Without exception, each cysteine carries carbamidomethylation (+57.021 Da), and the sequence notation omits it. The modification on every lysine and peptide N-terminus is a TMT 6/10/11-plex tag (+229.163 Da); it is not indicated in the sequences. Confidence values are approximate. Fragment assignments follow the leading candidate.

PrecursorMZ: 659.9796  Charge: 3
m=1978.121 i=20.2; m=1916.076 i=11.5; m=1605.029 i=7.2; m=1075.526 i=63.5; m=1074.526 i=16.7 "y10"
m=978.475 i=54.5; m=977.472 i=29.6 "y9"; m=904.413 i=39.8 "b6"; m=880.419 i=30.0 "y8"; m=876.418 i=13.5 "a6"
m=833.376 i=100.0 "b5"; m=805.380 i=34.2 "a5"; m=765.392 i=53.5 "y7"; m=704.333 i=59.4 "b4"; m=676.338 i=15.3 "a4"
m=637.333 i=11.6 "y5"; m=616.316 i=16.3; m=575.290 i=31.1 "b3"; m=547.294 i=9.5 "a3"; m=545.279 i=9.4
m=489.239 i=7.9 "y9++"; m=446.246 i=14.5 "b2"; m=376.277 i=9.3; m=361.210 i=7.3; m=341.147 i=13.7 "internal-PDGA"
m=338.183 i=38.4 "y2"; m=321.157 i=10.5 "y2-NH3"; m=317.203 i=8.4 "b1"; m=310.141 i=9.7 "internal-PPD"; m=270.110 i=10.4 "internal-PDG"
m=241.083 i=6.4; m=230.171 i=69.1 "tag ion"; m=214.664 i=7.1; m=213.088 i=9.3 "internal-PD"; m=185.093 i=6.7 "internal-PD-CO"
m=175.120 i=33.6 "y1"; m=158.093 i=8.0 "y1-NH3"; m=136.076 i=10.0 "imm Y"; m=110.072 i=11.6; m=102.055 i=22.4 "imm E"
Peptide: SEEEEAPPDGAVAEYR
Assignment confidence: high
Monoisotopic mass: 1976.9166 Da | Precursor error: +0.2 ppm | Explained intensity: 76% | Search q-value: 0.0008 | Source protein: Spliceosome-associated protein CWC27 homolog (CWC27, Q6UX04) | Species: Homo sapiens | Measured neutral mass: 1976.917 Da

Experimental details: The sample material stems from Homo sapiens. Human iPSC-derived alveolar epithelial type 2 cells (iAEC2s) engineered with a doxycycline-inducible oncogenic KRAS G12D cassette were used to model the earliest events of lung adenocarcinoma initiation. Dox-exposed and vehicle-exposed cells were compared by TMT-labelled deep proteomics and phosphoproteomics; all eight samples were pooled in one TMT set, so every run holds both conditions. Conditions of this sample: strain: iPSC line with NKX2-1 GFP and SFTPC tdTomato reporters; material: iPSC-derived alveolar epithelial type 2 cells; genotype: doxycycline-inducible KRAS G12D in AAVS1; extract: whole proteome; tmt mix: doxycycline vs vehicle. Cleavage enzyme: trypsin. The instrument in this experiment was Q Exactive HF-X. Processing: isotope clusters collapsed and converted to charge 1; other peaks left as measured.